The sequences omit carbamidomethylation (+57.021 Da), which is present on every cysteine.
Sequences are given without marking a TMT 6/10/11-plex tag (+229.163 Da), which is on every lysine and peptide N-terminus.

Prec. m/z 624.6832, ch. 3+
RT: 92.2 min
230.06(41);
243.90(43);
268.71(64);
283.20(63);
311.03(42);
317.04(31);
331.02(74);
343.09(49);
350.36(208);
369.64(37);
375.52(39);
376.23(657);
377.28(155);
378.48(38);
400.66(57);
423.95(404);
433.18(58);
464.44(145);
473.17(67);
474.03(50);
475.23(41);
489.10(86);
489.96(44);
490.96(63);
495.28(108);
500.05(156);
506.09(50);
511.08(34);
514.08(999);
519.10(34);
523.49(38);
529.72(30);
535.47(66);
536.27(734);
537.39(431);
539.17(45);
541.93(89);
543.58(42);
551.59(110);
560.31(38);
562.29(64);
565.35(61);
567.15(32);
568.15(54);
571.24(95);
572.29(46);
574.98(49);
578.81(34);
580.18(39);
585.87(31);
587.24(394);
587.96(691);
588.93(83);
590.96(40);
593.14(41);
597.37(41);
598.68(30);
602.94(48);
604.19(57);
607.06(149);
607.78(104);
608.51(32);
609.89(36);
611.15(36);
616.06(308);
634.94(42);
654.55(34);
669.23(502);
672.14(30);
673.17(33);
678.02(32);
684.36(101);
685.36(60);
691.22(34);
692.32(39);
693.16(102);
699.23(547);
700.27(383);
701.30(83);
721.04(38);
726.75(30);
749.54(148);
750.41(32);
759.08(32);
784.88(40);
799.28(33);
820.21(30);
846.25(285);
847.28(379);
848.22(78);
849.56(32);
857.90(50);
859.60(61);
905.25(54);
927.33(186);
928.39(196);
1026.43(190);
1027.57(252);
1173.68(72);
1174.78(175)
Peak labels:
514.08 b7++
536.27 y2+
376.23 y1+
699.23 y3+
669.23 b9++
423.95 y4++
587.24 b8++
846.25 y4+
350.36 y3++
928.39 y5-NH3+
1026.43 b7+
927.33 b6+
377.28 y1+ isotope
464.44 b6++
684.36 b4+
571.24 b3+
1173.68 b8+
473.17 y5++
343.09 b1+
572.29 b3+ isotope
799.28 b5+
Likeliest peptide: LDLLDQVFYCK
Assignment confidence: 0.99
Other possibilities: none in contention
PTMs: only the fixed ones; Calculated mass: 1871.0269 Da; Error: +0.5 ppm; Explained intensity: 48%; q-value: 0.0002; Protein's organism: Homo sapiens

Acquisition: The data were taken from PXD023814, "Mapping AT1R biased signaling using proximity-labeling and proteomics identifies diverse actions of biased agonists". Source species: Homo sapiens. The sample: material: cells (streptavidin-enriched proximity-labeled proteins); genotype: doxycycline-inducible AT1R-APEX overexpression; extract: biotin-streptavidin enrichment; method: TMT multiplexed labeling, Orbitrap. The sample was digested using trypsin. The fragments were produced by CID. The fragment scans are low resolution (about ±0.5 m/z).